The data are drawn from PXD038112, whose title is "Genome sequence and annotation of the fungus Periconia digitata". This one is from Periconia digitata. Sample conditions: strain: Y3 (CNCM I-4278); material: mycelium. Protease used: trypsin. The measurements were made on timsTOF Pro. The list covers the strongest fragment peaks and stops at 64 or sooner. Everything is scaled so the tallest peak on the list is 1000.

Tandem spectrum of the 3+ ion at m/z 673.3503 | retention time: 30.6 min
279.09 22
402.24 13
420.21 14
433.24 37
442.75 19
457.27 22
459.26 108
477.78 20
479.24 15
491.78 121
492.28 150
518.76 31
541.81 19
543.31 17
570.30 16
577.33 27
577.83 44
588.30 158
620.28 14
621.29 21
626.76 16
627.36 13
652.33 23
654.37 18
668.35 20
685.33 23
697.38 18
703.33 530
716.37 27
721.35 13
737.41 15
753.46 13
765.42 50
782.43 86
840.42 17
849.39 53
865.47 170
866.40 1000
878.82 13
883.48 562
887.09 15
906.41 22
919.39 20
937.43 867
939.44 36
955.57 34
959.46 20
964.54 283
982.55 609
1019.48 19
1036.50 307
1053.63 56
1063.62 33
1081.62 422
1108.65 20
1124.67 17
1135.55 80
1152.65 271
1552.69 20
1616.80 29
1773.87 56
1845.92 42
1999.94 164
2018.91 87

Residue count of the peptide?
Residue count: 19.

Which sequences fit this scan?
AGSLKPLDTVVAYDEGNLR
ID confidence: high
Next best: none

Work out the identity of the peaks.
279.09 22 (int. YD)
402.24 13 (y3+)
420.21 14 (?)
433.24 37 (b9-H2O++)
442.75 19 (?)
457.27 22 (b5+)
459.26 108 (y4+)
477.78 20 (?)
479.24 15 (?)
491.78 121 (b10++)
492.28 150 (b10++ M+1)
518.76 31 (y9++)
541.81 19 (?)
543.31 17 (?)
570.30 16 (y5-H2O+)
577.33 27 (?)
577.83 44 (?)
588.30 158 (y5+)
620.28 14 (?)
621.29 21 (?)
626.76 16 (?)
627.36 13 (?)
652.33 23 (?)
654.37 18 (?)
668.35 20 (?)
685.33 23 (y6-H2O+)
697.38 18 (?)
703.33 530 (y6+)
716.37 27 (?)
721.35 13 (?)
737.41 15 (?)
753.46 13 (?)
765.42 50 (b8-NH3+)
782.43 86 (b8+)
840.42 17 (?)
849.39 53 (?)
865.47 170 (b9-H2O+)
866.40 1000 (y7+)
878.82 13 (?)
883.48 562 (b9+)
887.09 15 (?)
906.41 22 (?)
919.39 20 (?)
937.43 867 (y8+)
939.44 36 (?)
955.57 34 (?)
959.46 20 (?)
964.54 283 (b10-H2O+)
982.55 609 (b10+)
1019.48 19 (y9-NH3+)
1036.50 307 (y9+)
1053.63 56 (a11+)
1063.62 33 (b11-H2O+)
1081.62 422 (b11+)
1108.65 20 (?)
1124.67 17 (?)
1135.55 80 (y10+)
1152.65 271 (b12+)
1552.69 20 (?)
1616.80 29 (b16+)
1773.87 56 (?)
1845.92 42 (?)
1999.94 164 (?)
2018.91 87 (?)

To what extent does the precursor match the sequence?
Calculated m/z: 673.3566; error: -9.4 ppm.

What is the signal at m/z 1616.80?
For m/z 1616.80, the assignment is b16+: the first 16 residues (AGSLKPLDTVVAYDEG), charge 1+.